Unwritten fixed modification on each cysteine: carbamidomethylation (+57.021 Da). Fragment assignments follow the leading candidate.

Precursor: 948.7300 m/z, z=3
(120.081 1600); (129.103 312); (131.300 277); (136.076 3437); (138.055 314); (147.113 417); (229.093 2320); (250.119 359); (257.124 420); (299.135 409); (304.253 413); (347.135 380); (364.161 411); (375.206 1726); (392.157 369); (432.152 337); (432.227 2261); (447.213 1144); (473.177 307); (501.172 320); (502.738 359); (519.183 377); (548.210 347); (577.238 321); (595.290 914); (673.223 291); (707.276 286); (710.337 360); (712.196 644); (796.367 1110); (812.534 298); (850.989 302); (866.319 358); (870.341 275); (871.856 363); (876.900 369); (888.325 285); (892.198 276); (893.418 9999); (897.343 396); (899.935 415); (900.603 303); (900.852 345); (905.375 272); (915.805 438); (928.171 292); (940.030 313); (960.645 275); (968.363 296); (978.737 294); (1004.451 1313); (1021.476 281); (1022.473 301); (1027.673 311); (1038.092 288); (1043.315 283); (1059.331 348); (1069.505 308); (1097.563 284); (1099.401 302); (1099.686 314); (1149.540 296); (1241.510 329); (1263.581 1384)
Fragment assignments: 147.113 -> y1 +K; 375.206 -> y3 +PM; 432.227 -> y4 +G; 595.290 -> y5 +Y; 796.367 -> y7 +SN; 893.418 -> y8 +P; 447.213 -> y8 2+; 1021.476 -> y9 +Q; 1149.540 -> y10 +Q; 1263.581 -> y11 +N; 229.093 -> b3 +GGN; 392.157 -> b4 +Y; 707.276 -> b8; 870.341 -> b9 +Y; 1099.401 -> b11 +ND; 129.103 -> y1-H2O; 1004.451 -> y9-NH3; 432.152 -> b5-NH3; 519.183 -> b6-NH3; 364.161 -> a4; 257.124 -> int(QQ); 299.135 -> int(PSN); 120.081 -> Imm-F; 136.076 -> Imm-Y; 1022.473 -> y9 isotope
Top candidate: GGNYGSGNYNDFGNYNQQPSNYGPMK selected as M+1
Confidence in the match: 0.45
Next best: GGNYGSGNYNDFGN[+0.9840]YNQQPSNYGPMK (0.35); GGNYGSGNYN[+0.9840]DFGNYNQQPSNYGPMK (0.10); another sequence or form (0.10)
Species: Homo sapiens

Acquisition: The sample was prepared from Homo sapiens. These are HCD spectra.